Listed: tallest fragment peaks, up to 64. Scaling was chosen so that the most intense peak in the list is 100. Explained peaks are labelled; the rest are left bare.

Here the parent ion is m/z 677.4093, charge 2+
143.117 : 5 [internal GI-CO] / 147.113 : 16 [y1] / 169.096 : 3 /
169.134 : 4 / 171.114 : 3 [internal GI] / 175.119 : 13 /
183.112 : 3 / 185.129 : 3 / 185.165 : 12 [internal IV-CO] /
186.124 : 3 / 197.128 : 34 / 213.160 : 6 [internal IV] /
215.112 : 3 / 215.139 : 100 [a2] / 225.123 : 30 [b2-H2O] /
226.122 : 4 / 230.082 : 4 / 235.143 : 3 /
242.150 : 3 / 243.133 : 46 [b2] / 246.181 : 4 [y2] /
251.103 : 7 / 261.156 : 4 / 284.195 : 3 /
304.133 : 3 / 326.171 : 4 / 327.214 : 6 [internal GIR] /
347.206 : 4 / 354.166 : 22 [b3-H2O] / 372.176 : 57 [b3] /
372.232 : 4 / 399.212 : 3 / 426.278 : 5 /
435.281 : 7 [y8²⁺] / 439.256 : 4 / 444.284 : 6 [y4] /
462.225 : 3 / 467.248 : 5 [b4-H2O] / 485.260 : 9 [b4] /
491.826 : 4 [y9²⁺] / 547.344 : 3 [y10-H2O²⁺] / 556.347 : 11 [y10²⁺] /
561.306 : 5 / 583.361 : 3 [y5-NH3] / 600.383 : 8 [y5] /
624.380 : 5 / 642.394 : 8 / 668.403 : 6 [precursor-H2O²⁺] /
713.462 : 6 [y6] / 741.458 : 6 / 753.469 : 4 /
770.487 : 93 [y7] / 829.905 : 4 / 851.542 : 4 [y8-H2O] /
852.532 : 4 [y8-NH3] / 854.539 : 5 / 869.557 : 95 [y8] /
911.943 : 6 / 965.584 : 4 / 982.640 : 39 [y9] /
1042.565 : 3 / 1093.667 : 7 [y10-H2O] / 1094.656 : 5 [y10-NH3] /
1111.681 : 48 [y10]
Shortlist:
1) EIEIVGIRPTVK [secure]
PTMs: none; Calculated monoisotopic mass: 1352.8028 Da; Explained intensity: 79%; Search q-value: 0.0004; Precursor neutral mass: 1352.804 Da; Order not shown by the fragments: E1-I2, P9-T10

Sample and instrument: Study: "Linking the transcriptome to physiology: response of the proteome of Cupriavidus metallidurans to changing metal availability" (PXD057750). Species sampled: Cupriavidus metallidurans CH34. Protease used: trypsin. Instrument: Orbitrap Exploris 480, HCD.